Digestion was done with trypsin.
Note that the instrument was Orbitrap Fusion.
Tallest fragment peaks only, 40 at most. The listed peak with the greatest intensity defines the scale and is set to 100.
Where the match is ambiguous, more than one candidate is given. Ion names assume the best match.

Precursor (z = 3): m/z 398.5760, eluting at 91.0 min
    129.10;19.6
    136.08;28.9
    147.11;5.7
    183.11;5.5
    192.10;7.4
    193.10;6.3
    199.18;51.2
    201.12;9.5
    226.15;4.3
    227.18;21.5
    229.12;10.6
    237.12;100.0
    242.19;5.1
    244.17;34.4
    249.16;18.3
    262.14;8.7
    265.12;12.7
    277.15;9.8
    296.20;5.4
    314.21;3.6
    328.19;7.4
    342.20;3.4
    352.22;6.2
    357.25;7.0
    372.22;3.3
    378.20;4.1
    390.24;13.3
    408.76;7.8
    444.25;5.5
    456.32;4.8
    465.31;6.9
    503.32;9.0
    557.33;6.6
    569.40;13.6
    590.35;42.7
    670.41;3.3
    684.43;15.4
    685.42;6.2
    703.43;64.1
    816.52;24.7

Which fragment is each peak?
147.11 (y1) | 262.14 (y2) | 390.24 (y3) | 503.32 (y4) | 590.35 (y5) | 703.43 (y6) | 352.22 (y6++) | 816.52 (y7) | 408.76 (y7++) | 465.31 (y8++) | 265.12 (b2) | 378.20 (b3) | 129.10 (y1-H2O) | 372.22 (y3-H2O) | 685.42 (y6-H2O) | 237.12 (a2) | 183.11 (LS-H2O internal) | 199.18 (LL-CO internal) | 201.12 (LS internal) | 227.18 (LL internal) | 242.19 (LK internal) | 249.16 (YL-CO internal) | 277.15 (YL internal) | 296.20 (LLS-H2O internal) | 314.21 (LLS internal) | 444.25 (SLKD internal) | 136.08 (imm Y)

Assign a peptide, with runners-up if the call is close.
{"TYLLLSLKDK": "99%"}

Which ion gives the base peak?
The signal at m/z 237.12 corresponds to a2, namely the first 2 residues (TY), charge 1+, minus CO.

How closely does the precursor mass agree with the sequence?
The m/z calculates to 398.5762, so the error is -0.5 ppm.